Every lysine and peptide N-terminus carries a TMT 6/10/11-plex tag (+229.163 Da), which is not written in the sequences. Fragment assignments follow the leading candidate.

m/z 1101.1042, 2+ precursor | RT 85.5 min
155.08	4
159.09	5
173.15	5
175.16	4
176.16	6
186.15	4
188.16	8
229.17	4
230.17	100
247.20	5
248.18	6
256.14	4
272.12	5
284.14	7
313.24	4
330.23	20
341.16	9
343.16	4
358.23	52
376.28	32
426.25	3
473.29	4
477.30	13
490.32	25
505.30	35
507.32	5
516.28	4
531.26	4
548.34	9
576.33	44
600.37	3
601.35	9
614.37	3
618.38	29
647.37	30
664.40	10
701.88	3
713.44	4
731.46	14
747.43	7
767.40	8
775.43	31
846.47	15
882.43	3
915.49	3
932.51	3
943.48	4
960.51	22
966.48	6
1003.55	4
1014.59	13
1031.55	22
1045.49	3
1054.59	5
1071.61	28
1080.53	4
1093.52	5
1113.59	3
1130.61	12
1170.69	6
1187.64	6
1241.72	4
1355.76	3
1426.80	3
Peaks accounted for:
376.28: y(1)
490.32: y(2)
618.38: y(3)
731.46: y(4)
1014.59: y(6)
1071.61: y(7)
1170.69: y(8)
1241.72: y(9)
1355.76: y(10)
1426.80: y(11)
358.23: b(1)
505.30: b(2)
576.33: b(3)
647.37: b(4)
775.43: b(5)
846.47: b(6)
960.51: b(7)
1031.55: b(8)
1130.61: b(9)
1187.64: b(10)
473.29: y(2)-NH3
600.37: y(3)-H2O
601.35: y(3)-NH3
1054.59: y(7)-NH3
943.48: b(7)-NH3
1113.59: b(9)-NH3
330.23: a(1)
477.30: a(2)
548.34: a(3)
747.43: a(5)
932.51: a(7)
1003.55: a(8)
155.08: GP internal
256.14: PW-CO internal
284.14: PW internal
341.16: GPW internal
159.09: immonium W
230.17: whole tag
Peptide: QFAAQANAVGPWIQNK - firm
PTMs: only the fixed ones
Elemental formula: C95[13C]8H159N25[15N]2O26
Monoisotopic mass: 2200.2159 Da
Precursor mass error: -10.0 ppm
Share of listed intensity explained: 84%
Bonds covered: 14 of 15
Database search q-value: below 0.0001
Protein match: F-actin cross-linking protein (ACTN2, F6R1M6)
Residues: 641-656

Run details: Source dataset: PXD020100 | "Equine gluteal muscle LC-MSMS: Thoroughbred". Sampled organism(s): Equus caballus. Sample conditions: strain: Thoroughbred; material: gluteus medius muscle; mixed groups: 5 RER-susceptible and 5 control horses in one TMT11 multiplex. Digested with trypsin. The spectra were recorded on Q Exactive HF.